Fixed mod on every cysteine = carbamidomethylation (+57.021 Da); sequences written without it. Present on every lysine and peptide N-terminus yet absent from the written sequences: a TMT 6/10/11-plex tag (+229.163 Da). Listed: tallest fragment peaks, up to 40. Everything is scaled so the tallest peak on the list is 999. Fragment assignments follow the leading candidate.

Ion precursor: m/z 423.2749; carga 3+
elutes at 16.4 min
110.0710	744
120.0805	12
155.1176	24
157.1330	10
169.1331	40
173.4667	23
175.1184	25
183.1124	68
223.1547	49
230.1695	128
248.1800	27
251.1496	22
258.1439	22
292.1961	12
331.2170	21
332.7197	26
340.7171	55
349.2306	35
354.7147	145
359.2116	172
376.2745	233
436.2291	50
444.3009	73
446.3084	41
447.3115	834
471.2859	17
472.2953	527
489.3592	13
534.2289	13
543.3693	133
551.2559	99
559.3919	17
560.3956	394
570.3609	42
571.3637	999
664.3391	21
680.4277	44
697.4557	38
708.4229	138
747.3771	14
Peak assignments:
y1+ +K: 376.2745
y2+ +A: 447.3115
y3+ +I: 560.3956
y4+ +H: 697.4557
y4++: 349.2306
b1+ +E: 359.2116
b2+ +L: 472.2953
b3+ +V: 571.3637
b4+ +H: 708.4229
b4++: 354.7147
y4-NH3+: 680.4277
y4-NH3++: 340.7171
a1+: 331.2170
a2+: 444.3009
a3+: 543.3693
internal HI-CO: 223.1547
internal HI: 251.1496
Imm-H: 110.0710
whole tag: 230.1695
Proposed sequence: ELVHIAK (99%)
Precursor mass error: -2.9 ppm
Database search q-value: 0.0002
Taxon: Chaetomium thermophilum
Measured neutral mass: 1266.803 Da
Order not shown by the fragments: none

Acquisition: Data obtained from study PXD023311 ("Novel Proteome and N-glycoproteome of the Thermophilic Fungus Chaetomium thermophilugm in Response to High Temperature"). The sample analysed here came from Thermochaetoides thermophila. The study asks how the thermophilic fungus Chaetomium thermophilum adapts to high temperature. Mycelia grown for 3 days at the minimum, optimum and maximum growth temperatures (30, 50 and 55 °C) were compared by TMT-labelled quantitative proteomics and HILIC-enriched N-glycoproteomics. Sample details: strain: CGMCC 3.17990; material: mycelium; medium: CCM medium; time: 3 days growth; temperature: 30, 50 and 55 °C mixed in one TMT set; fraction: 9. Peptides were produced with trypsin as the protease. The measurements used Q Exactive Plus as the mass spectrometer and HCD for fragmentation.